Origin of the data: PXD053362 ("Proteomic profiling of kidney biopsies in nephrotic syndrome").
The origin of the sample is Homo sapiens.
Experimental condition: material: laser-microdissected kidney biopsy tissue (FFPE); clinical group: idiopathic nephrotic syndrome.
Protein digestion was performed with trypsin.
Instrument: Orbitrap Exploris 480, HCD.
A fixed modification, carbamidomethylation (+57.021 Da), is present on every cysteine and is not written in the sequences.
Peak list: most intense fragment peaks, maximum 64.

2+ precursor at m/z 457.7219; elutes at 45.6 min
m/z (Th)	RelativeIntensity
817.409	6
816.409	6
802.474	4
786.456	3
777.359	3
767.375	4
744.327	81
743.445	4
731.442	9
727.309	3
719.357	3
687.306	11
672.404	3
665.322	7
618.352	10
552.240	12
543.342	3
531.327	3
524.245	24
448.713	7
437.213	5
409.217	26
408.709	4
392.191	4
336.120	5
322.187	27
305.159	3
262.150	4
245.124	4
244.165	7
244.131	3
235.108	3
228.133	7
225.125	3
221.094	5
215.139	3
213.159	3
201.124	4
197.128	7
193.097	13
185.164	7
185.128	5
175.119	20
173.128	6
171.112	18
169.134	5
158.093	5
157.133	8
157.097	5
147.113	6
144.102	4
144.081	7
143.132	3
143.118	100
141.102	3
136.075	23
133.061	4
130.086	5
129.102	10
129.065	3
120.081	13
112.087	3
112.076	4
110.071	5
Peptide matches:
* GLGYDFSR [0.99]
Elemental formula: C41H59N11O13
Monoisotopic mass: 913.4294 Da
Error: -0.1 ppm
Share of listed intensity explained: 58%
Organism: Homo sapiens
Measured neutral mass: 913.429 Da
Cleavage: one end was not made by the enzyme
Order taken from the database: G1-L2
Fragment matches: 175.12 is y1 | 262.15 is y2 | 409.22 is y3 | 524.25 is y4 | 687.31 is y5 | 744.33 is y6 | 171.11 is b2 | 228.13 is b3 | 158.09 is y1-NH3 | 245.12 is y2-NH3 | 392.19 is y3-NH3 | 727.31 is y6-NH3 | 143.12 is a2 | 448.71 is p-H2O²⁺ | 235.11 is internal FS | 336.12 is internal GYD | 112.09 is immonium R-NH3 | 120.08 is immonium F | 136.08 is immonium Y